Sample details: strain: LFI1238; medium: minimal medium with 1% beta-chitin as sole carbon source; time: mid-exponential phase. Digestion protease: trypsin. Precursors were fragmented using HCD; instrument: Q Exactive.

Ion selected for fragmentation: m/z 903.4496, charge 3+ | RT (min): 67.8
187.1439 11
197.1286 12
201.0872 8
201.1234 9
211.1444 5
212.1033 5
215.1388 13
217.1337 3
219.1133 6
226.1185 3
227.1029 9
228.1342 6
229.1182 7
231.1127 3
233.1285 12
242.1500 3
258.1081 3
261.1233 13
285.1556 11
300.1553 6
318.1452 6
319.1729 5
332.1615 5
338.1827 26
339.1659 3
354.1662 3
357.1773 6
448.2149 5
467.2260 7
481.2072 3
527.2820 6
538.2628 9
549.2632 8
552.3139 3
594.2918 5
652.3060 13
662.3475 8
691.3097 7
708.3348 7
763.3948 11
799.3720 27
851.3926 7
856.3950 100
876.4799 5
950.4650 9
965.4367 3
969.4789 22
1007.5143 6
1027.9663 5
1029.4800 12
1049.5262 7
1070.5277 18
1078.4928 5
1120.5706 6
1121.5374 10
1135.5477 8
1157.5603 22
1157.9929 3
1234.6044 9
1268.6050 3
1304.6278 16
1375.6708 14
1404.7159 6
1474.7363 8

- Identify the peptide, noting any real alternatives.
  GLNPYYGLGAEVVAFSTIGFNAEYR
Confidence in the match: secure

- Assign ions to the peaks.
  TI-28 internal (187.1439), TI-18 internal (197.1286), AE internal (201.0872), EV-28 internal (201.1234), NP internal (212.1033), TI internal (215.1388), AF internal (219.1133), LN internal (228.1342), EV internal (229.1182), LGA internal (242.1500), GAE internal (258.1081), y4-17^2 (261.1233), b3 (285.1556), AEV internal (300.1553), y5-17^2 (318.1452), y2 (338.1827), GAEV internal (357.1773), y3 (467.2260), PYYG internal (481.2072), y4 (538.2628), PYYGL internal (594.2918), y5 (652.3060), b6-17 (691.3097), b6 (708.3348), y6 (799.3720), y7 (856.3950), y8 (969.4789), y9 (1070.5277), b11 (1135.5477), y10 (1157.5603), b12 (1234.6044), y11 (1304.6278), y12 (1375.6708), b14 (1404.7159), y13 (1474.7363)